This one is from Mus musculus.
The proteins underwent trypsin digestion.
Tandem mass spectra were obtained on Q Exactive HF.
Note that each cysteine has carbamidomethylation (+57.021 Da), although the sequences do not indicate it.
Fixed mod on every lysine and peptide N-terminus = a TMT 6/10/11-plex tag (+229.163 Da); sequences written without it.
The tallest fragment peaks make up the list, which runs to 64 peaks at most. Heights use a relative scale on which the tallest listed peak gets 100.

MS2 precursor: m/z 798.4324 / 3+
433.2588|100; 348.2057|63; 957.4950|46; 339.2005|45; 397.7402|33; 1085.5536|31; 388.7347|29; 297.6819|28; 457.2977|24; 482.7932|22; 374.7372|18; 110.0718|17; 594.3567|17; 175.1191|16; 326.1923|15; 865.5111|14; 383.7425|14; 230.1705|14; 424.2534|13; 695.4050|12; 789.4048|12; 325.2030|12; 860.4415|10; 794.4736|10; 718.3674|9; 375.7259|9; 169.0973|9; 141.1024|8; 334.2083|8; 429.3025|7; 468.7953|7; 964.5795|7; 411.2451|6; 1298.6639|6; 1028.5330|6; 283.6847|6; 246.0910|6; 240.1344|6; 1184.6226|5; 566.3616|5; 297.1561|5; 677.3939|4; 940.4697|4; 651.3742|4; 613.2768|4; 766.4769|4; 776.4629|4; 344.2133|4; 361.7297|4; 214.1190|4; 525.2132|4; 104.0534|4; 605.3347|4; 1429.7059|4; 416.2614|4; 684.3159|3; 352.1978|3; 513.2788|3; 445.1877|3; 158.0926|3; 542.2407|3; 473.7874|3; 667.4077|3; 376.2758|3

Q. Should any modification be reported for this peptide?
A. Negative.

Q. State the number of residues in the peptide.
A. Number of residues: 23.

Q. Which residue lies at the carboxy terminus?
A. Arginine (R).

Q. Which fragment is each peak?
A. 175.1191 is y1 +R | 416.2614 is y4 +AAV | 718.3674 is y7 +GMN | 789.4048 is y8 +A | 860.4415 is y9 +A | 957.4950 is y10 +P | 1028.5330 is y11 +A | 1085.5536 is y12 +G | 1184.6226 is y13 +V | 1298.6639 is y14 +N | 1429.7059 is y15 +M | 344.2133 is b2 +GG | 457.2977 is b3 +L | 594.3567 is b4 +H | 297.6819 is b4^2 | 695.4050 is b5 +T | 348.2057 is b5^2 | 794.4736 is b6 +V | 397.7402 is b6^2 | 865.5111 is b7 +A | 433.2588 is b7^2 | 964.5795 is b8 +V | 482.7932 is b8^2 | 605.3347 is b10^2 +MN | 158.0926 is y1-17 | 513.2788 is y5-17 | 940.4697 is y10-17 | 677.3939 is b5-18 | 339.2005 is b5-18^2 | 776.4629 is b6-18 | 388.7347 is b6-18^2 | 424.2534 is b7-18^2 | 473.7874 is b8-18^2 | 429.3025 is a3 | 566.3616 is a4 | 667.4077 is a5 | 766.4769 is a6 | 141.1024 is internal-AP-28 | 169.0973 is internal-AP | 214.1190 is internal-NV | 240.1344 is internal-APA | 246.0910 is internal-MN | 297.1561 is internal-GAPA | 352.1978 is internal-LHT | 542.2407 is internal-PAAGMN | 104.0534 is Imm-M | 110.0718 is Imm-H | 230.1705 is cleaved tag

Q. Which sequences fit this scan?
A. {"GGLHTVAVMNVGAPAAGMNAAVR": "very strong, 99%"}

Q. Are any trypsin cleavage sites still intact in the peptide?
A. Count: 0.

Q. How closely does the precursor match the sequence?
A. Theoretical m/z 798.4296; mass error +3.5 ppm.

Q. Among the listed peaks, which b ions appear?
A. b2, b3, b4, b5, b6, b7, b8 and b10.